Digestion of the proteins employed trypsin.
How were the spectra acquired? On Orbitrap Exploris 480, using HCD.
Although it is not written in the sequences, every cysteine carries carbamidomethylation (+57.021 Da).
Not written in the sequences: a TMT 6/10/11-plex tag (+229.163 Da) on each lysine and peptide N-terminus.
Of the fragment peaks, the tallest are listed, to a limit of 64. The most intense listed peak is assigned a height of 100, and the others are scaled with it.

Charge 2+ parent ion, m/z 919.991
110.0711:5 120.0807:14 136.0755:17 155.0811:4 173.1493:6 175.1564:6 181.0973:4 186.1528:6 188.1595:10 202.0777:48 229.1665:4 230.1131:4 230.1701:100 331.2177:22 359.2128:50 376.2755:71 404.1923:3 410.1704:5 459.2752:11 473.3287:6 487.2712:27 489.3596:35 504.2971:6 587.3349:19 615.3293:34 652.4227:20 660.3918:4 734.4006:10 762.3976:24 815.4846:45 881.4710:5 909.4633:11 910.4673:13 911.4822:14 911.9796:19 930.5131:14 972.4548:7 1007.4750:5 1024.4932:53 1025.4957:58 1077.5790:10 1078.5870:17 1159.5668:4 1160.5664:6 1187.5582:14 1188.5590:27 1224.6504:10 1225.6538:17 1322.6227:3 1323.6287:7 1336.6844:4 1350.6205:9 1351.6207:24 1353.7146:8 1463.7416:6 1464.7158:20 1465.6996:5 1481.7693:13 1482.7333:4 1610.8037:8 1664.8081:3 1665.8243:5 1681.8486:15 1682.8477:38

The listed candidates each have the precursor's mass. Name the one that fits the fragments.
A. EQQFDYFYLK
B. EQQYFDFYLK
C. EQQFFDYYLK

Best fit: C
b and y ions that find a matching peak: 11 for A, 9 for B and 15 for C.

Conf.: 99%
Peak identities:
y1 376.2755
y2 489.3596
y3 652.4227
y4 815.4846
y5 930.5131
y6 1077.5790
y7 1224.6504
b1 359.2128
b2 487.2712
b3 615.3293
b4 762.3976
b5 909.4633
b6 1024.4932
b7 1187.5582
b8 1350.6205
y9-17 1463.7416
b6-17 1007.4750
a1 331.2177
a2 459.2752
a3 587.3349
a4 734.4006
a5 881.4710
a7 1159.5668
a8 1322.6227
parent-17(2+) 911.4822
internal QQF 404.1923
internal FFD 410.1704
immonium F 120.0807
immonium Y 136.0755
whole tag 230.1701
b5+i 910.4673
parent-17(2+)+i 911.9796
b6+i 1025.4957